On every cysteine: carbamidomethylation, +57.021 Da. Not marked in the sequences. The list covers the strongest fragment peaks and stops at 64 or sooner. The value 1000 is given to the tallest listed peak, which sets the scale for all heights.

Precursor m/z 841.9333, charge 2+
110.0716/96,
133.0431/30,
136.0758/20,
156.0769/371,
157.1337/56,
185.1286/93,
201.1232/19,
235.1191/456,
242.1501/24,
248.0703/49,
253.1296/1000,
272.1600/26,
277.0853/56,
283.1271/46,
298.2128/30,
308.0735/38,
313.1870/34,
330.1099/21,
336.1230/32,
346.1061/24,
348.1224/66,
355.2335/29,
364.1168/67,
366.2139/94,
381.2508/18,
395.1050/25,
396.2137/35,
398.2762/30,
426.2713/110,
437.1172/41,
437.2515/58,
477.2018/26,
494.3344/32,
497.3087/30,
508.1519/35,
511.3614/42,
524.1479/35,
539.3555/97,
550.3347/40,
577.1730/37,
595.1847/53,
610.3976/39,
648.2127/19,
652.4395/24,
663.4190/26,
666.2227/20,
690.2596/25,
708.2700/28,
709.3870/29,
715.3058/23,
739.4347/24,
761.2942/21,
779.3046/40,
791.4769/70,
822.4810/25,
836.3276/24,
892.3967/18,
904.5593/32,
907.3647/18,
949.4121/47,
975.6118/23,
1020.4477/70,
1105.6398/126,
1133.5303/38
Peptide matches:
- IASCM(ox)EALGALLALPH: 99%
Modifications: oxidation on M5 | Elemental formula: C73H123N19O22S2 | Matched intensity: 75% | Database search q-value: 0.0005 | Order not fixed by the main ion series: I1-A2, C4-E6
Marked peaks: {"110.0716": "H immonium", "133.0431": "C(cam) immonium", "156.0769": "y1+", "157.1337": "a2+", "185.1286": "b2+", "235.1191": "y2-H2O+", "242.1501": "ALG internal", "248.0703": "SC internal", "253.1296": "y2+", "272.1600": "b3+", "277.0853": "M(ox)E internal", "298.2128": "ALL internal", "308.0735": "CM(ox) internal", "313.1870": "ALGA internal", "330.1099": "M(ox)EA-H2O internal", "348.1224": "M(ox)EA internal", "355.2335": "LGAL internal", "366.2139": "y3+", "395.1050": "SCM(ox) internal", "437.1172": "CM(ox)E internal", "437.2515": "y4+", "508.1519": "CM(ox)EA internal", "524.1479": "SCM(ox)E internal", "550.3347": "y5+", "663.4190": "y6+", "690.2596": "b6-H2O+", "708.2700": "b6+", "715.3058": "b7-CH4SO+", "761.2942": "b7-H2O+", "779.3046": "b7+", "791.4769": "y8+", "892.3967": "b8+", "904.5593": "y9+", "949.4121": "b9+", "1020.4477": "b10+", "1133.5303": "b11+"}

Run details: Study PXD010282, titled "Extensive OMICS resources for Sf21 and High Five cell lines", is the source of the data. The study covers Spodoptera frugiperda and Trichoplusia ni. Recorded for this sample: strain: Sf21; material: cells; extract: tryptic peptides, high pH reversed-phase prefractionated; method: MaxQuant Andromeda peak list, HCD FTMS. Peptides were generated by digestion with trypsin. Processing: isotope clusters collapsed and converted to charge 1; other peaks left as measured.